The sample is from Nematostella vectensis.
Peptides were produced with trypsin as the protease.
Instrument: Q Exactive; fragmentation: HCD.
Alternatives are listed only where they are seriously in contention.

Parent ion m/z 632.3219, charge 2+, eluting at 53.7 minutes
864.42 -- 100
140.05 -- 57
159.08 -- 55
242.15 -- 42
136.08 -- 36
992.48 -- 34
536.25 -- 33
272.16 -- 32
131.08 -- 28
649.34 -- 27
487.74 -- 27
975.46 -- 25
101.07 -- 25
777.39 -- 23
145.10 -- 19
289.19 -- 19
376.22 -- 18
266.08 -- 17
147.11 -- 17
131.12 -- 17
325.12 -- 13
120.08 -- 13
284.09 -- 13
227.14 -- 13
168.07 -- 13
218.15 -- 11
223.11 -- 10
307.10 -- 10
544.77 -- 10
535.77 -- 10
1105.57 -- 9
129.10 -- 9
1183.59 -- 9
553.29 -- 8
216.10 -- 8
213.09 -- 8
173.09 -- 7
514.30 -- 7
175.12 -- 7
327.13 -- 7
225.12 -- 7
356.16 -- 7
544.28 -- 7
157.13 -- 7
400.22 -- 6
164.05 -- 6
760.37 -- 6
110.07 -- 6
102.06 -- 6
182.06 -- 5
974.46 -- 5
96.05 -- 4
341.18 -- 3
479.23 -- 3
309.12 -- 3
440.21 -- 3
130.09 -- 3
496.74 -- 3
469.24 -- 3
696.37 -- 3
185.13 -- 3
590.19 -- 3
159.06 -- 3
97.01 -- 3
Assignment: SALQSQLC[Carbamidomethyl]SAAK, 0.99
Modifications: carbamidomethylation on C8
Precursor error: +0.3 ppm
Explained intensity: 63%
Bonds covered: 10 of 11
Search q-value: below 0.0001
Species: Nematostella vectensis
Measured neutral mass: 1262.629 Da
Labelled peaks: imm(Q) 101.07 | y1-18 129.10 | y1-17 130.09 | a2 131.08 | y1 147.11 | internal AL-28 157.13 | b2 159.08 | internal AL 185.13 | internal QS 216.10 | y2 218.15 | internal LQ 242.15 | b3 272.16 | y3 289.19 | y4 376.22 | b4 400.22 | b5-18 469.24 | y9-18^2 487.74 | y9^2 496.74 | y5 536.25 | y10-18^2 544.28 | y10-17^2 544.77 | y10^2 553.29 | y6 649.34 | y7-17 760.37 | y7 777.39 | y8 864.42 | b9 975.46 | y9 992.48 | y10 1105.57